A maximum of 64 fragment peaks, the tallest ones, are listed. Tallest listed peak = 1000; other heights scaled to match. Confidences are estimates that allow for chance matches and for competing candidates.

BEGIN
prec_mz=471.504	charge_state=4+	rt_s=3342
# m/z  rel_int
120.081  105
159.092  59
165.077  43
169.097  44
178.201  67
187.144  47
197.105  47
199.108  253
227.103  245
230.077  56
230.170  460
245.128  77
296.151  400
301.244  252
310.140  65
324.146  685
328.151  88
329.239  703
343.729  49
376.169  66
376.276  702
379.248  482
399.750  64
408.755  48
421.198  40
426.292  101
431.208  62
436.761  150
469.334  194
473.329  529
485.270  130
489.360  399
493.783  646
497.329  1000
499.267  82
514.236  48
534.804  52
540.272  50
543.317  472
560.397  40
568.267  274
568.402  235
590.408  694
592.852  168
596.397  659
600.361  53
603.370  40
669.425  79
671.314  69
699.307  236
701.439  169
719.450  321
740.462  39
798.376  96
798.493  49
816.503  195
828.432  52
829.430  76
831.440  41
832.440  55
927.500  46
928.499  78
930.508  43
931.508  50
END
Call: HWPFMVVNDAGRPK(+229.16)
Confidence: firm, 99%
PTMs: a TMT 6/10/11-plex tag on K14; Chemical formula: C84[13C]4H132N23[15N]O20S; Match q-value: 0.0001; From protein: Heat shock cognate 71 kDa protein (Hspa8, P63017); Location: 89-102; Species: Mus musculus; Measured neutral mass: 1881.987 Da
Fragment matches:
376.28 y1
324.15 b2
493.78 y7++
473.33 y2
379.25 y5++
543.32 y8++
230.17 whole tag
296.15 a2
568.27 b4
699.31 b5
592.85 y9++
436.76 y6++
485.27 y7-NH3++
120.08 imm. F
798.38 b6
669.43 y4-NH3
245.13 int(PF)
671.31 a5
376.17 int(PFM)
431.21 int(WPF)
159.09 imm. W
230.08 int(ND)
534.80 y8-NH3++
540.27 a4
343.73 y4++
421.20 b3
740.46 y5-NH3

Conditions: Derived from Mus musculus. The sample: run type: fraction series; material: liver; genotype: Hlcs floxed; time: 24 h fasted; tmt mix: eGFP-injected control and iCre-injected Hlcs liver knockout; fraction: 8. Proteolytic enzyme: trypsin. Spectra from Orbitrap Fusion Lumos, fragmentation method HCD.